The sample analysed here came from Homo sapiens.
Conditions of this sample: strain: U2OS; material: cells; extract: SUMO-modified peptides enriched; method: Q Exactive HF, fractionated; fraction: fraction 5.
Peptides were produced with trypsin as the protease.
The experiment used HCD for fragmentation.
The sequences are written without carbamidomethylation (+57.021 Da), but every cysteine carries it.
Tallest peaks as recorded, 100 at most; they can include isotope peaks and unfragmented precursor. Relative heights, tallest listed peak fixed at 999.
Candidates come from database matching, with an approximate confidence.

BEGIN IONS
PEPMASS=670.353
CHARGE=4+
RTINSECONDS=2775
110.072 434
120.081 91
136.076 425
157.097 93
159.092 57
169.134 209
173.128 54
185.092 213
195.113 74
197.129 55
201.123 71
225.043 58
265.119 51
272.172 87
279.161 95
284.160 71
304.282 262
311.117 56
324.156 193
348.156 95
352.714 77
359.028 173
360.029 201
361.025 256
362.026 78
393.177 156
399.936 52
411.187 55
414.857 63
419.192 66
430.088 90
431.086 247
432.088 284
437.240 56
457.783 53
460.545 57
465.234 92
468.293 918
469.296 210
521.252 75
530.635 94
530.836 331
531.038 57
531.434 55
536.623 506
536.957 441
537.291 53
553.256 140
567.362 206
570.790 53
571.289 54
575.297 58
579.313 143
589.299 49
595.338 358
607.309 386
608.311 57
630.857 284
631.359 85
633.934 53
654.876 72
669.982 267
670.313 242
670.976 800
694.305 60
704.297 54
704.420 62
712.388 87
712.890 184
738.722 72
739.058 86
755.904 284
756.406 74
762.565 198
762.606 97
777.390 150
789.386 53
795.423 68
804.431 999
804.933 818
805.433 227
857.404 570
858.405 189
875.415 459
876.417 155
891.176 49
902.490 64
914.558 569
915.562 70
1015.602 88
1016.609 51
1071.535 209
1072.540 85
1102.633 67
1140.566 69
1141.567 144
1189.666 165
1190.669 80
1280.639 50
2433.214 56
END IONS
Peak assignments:
110.072,imm H
136.076,imm Y
157.097,internal SP-CO
169.134,internal PV-CO
173.128,a2
185.092,internal SP
195.113,internal PP
197.129,internal PV
201.123,b2
265.119,internal YT
272.172,y2
284.160,internal SPV
324.156,internal PPE
348.156,internal PSY
352.714,y6^2+
411.187,internal PPES
419.192,internal PSYA
437.240,a4
457.783,y8^2+
465.234,b4
468.293,y4
469.296,y4 isotope
536.623,y15^3+
536.957,y15^3+ isotope
537.291,y15^3+ 2nd isotope
567.362,y5
595.338,y11^2+
607.309,internal PPESPV
608.311,internal PPESPV isotope
630.857,y12^2+
631.359,y12^2+ isotope
704.420,y6
712.388,y13^2+
738.722,y21^3+
739.058,y21^3+ isotope
755.904,y14^2+
756.406,y14^2+ isotope
795.423,y15-H2O^2+
804.431,y15^2+
804.933,y15^2+ isotope
805.433,y15^2+ 2nd isotope
857.404,b8-H2O
858.405,b8-H2O isotope
875.415,b8
876.417,b8 isotope
902.490,y17^2+
914.558,y8
915.562,y8 isotope
1015.602,y9
1016.609,y9 isotope
1071.535,b10
1072.540,b10 isotope
1102.633,y10
1189.666,y11
1190.669,y11 isotope
Candidate peptides:
1. ISYTPPESPVPSYASSTPLHVPVPR (confidence 0.99)
Formula: C123H188N30O37
Theoretical neutral mass: 2677.3752 Da
Explained intensity: 66%
Bonds covered: 15 of 24
Species: Homo sapiens
Residues whose order the peaks leave open: I1-S2, Y3-T4, P5-S8, P9-V10, P18-L19, P22-V23, P24-R25